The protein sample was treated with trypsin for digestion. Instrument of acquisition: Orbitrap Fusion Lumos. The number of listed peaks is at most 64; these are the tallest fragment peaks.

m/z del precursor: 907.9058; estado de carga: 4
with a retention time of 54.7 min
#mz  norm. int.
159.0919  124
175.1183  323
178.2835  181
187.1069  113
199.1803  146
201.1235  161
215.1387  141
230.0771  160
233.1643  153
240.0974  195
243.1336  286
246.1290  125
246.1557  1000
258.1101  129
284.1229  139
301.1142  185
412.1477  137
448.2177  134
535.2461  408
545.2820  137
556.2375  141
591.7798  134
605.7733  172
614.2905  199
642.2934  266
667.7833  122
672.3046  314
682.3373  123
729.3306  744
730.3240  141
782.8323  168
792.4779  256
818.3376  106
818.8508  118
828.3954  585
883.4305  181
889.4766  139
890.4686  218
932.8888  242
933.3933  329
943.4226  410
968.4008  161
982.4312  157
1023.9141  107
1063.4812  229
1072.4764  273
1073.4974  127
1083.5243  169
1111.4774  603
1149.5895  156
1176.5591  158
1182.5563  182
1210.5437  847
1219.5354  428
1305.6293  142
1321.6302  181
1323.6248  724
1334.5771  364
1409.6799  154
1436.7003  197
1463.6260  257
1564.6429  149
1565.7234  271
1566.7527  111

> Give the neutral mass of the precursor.
Neutral mass: 3627.594 Da; formula: (m/z − 1.00728) × 4.

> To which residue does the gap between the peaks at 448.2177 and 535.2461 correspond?
Observed difference: 87.0284. Matching residue: serine (S). Residue mass: 87.0320.

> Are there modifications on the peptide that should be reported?
Yes. To report: deamidation on N23.

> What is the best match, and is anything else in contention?
FLDEHPGGEEVLLEQAGGDATEN[+0.9840]FEDVGHSSDAR
Conf.: high, 99%
Lower-ranked matches: nothing close

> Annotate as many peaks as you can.
y1 = 175.1183, internal LE-CO = 215.1387, internal GGD = 230.0771, a2 = 233.1643, internal EQ-H2O = 240.0974, internal LE = 243.1336, y2 = 246.1557, internal EQ = 258.1101, internal AGGD = 301.1142, y4 = 448.2177, y5 = 535.2461, b10^2 = 556.2375, b11^2 = 605.7733, a5 = 614.2905, b5 = 642.2934, y12^2 = 667.7833, y6 = 672.3046, y7 = 729.3306, y14^2 = 782.8323, y15^2 = 818.3376, y8 = 828.3954, y18^2 = 932.8888, y18^2 iso1 = 933.3933, y9 = 943.4226, y19^2 = 968.4008, b9 = 982.4312, y20-NH3^2 = 1023.9141, y10 = 1072.4764, b21^2 = 1083.5243, b10 = 1111.4774, b11 = 1210.5437, y11 = 1219.5354, b12-H2O = 1305.6293, b12 = 1323.6248, y12 = 1334.5771, b13 = 1436.7003, y13 = 1463.6260, y14 = 1564.6429, b14 = 1565.7234

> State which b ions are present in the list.
b5, b9, b10, b11, b12, b13, b14 and b21.

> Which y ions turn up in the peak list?
y1, y2, y4, y5, y6, y7, y8, y9, y10, y11, y12, y13, y14, y15, y18 and y19.

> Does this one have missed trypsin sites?
Missed sites: 0.